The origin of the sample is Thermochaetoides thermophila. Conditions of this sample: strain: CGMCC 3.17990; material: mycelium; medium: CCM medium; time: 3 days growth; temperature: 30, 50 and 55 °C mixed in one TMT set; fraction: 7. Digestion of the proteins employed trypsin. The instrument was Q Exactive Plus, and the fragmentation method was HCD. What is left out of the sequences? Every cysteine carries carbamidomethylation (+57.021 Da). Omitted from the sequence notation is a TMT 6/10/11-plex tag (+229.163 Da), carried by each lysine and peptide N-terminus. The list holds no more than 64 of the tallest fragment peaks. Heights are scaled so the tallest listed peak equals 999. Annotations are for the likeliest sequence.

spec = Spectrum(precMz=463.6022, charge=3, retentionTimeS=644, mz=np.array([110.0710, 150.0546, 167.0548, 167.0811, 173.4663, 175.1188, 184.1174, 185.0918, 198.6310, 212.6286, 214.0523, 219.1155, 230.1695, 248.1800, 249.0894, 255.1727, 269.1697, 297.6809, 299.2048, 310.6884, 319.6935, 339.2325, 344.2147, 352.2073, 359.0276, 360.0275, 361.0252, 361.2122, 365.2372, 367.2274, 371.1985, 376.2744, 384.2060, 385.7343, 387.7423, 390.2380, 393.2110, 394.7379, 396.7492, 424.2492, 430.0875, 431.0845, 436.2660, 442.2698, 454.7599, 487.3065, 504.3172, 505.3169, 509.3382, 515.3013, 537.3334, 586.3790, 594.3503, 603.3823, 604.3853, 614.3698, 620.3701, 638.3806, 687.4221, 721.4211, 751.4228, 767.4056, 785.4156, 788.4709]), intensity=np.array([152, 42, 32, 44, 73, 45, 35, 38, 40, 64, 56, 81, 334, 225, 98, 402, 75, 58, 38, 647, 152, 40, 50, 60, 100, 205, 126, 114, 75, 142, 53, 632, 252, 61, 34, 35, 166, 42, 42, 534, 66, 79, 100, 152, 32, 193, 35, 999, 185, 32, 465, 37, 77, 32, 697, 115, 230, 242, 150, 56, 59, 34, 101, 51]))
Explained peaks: 376.2744 y1 +K, 505.3169 y2 +E, 604.3853 y3 +V, 751.4228 y4 +M[+15.9949], 367.2274 b1 +H, 184.1174 b1^2, 424.2492 b2 +G, 212.6286 b2^2, 537.3334 b3 +I, 269.1697 b3^2, 638.3806 b4 +T, 319.6935 b4^2, 785.4156 b5 +M[+15.9949], 393.2110 b5^2, 487.3065 y2-H2O, 586.3790 y3-H2O, 687.4221 y4-CH4SO, 788.4709 y5-CH4SO, 620.3701 b4-H2O, 310.6884 b4-H2O^2, 721.4211 b5-CH4SO, 767.4056 b5-H2O, 384.2060 b5-H2O^2, 339.2325 a1, 509.3382 a3, 442.2698 parent-CH4SO^3, 249.0894 int(TM[+15.9949]), 110.0710 Imm-H, 230.1695 intact tag
Proposed peptide: HGITM[+15.9949]VEK (prob. 99%)
Theoretical neutral mass: 1387.7899 Da | Mass error: -3.7 ppm | Intensity explained: 72% | Bond coverage: 7 of 7 | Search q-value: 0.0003 | Protein match: Saccharopine dehydrogenase [NADP(+), L-glutamate-forming] (CTHT_0065790, G0SGC1) | Location: 440-447 | Observed mass: 1387.785 Da | Residues the ladder does not order: none